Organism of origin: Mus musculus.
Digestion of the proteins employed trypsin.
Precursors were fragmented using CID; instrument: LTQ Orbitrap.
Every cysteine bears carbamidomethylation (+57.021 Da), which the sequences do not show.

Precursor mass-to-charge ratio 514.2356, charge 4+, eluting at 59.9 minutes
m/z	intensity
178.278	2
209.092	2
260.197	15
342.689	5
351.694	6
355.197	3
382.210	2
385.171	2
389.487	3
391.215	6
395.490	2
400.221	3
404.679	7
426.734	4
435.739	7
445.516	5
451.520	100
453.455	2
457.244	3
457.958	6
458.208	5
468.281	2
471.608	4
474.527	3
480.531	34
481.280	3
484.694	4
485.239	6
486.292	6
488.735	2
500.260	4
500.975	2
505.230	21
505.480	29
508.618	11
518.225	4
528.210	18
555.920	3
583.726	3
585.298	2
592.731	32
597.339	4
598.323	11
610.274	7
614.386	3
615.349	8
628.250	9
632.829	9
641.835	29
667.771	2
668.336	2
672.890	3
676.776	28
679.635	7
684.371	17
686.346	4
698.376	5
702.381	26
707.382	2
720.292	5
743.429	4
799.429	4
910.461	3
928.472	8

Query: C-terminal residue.
Arginine (R).

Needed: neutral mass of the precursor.
Multiplying (m/z − 1.00728) by 4 gives a neutral mass of 2052.913 Da.

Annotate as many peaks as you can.
404.679 (y6^2), 484.694 (y7^2 +C), 528.210 (y8^2 +S), 592.731 (y9^2 +E), 395.490 (y9^3), 628.250 (y10^2 +A), 676.776 (y11^2 +P), 451.520 (y11^3), 720.292 (y12^2 +S), 480.531 (y12^3), 518.225 (y13^3 +L), 555.920 (y14^3 +L), 610.274 (y15^3 +Y), 457.958 (y15^4), 615.349 (b5), 702.381 (b6 +S), 799.429 (b7 +P), 583.726 (y9-18^2), 667.771 (y11-18^2), 209.092 (b2-17), 485.239 (b4-17), 597.339 (b5-18), 598.323 (b5-17), 684.371 (b6-18), 385.171 (internal SPAE), 458.208 (y15^4 13C)

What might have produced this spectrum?
#1 QPYLLSPAESCPM(ox)DHHR (very high)